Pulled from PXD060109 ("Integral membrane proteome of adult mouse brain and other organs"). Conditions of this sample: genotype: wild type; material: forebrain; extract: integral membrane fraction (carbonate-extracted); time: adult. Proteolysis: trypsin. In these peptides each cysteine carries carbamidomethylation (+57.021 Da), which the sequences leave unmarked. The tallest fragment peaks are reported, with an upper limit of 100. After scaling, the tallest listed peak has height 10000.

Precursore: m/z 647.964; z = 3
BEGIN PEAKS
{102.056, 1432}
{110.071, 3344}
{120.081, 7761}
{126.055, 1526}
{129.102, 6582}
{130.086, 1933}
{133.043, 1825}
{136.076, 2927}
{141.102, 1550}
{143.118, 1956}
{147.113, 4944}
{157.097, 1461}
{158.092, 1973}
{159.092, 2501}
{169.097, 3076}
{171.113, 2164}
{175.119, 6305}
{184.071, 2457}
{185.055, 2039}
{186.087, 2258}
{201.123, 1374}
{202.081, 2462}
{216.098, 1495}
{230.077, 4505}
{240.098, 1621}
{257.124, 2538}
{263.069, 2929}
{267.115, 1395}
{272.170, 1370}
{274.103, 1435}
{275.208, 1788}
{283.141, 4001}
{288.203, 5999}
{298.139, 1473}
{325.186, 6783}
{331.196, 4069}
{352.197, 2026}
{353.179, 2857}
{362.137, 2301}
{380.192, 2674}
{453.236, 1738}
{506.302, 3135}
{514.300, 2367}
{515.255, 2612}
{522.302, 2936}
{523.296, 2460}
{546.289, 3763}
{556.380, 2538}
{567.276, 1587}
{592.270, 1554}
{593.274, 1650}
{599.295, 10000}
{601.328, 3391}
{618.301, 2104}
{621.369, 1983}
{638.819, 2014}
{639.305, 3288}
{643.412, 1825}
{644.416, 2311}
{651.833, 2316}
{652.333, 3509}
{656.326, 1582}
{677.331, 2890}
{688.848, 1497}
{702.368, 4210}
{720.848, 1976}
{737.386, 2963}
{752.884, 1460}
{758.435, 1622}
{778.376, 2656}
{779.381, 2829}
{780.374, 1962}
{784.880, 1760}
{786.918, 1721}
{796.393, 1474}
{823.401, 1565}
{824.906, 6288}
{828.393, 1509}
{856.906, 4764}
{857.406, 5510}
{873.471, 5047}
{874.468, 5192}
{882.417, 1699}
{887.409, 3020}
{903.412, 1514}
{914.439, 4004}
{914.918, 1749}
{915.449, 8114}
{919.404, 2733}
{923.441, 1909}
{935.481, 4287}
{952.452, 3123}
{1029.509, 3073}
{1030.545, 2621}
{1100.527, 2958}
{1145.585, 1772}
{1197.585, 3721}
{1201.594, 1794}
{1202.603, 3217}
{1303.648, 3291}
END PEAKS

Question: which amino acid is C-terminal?
Arginine [R].

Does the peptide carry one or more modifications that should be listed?
Yes. Modification list: oxidation on M11.

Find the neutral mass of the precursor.
The neutral mass is 1940.870 Da, from (m/z − 1.00728) × 3.

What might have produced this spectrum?
NDGSQERPYFM(ox)SPELR (secure, 99%)

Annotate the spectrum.
immonium E 102.06
immonium F 120.08
immonium Y 136.08
y1-NH3 158.09
y1 175.12
a2 202.08
b2 230.08
y2 288.20
y4 514.30
y5 601.33
y10 2+ 656.33
y11-CH4SO 2+ 688.85
y11 2+ 720.85
y12-CH4SO 2+ 752.88
y12 2+ 784.88
y13-CH4SO 2+ 796.39
y14-CH4SO 2+ 824.91
y13 2+ 828.39
y14 2+ 856.91
y14 2+ isotope 857.41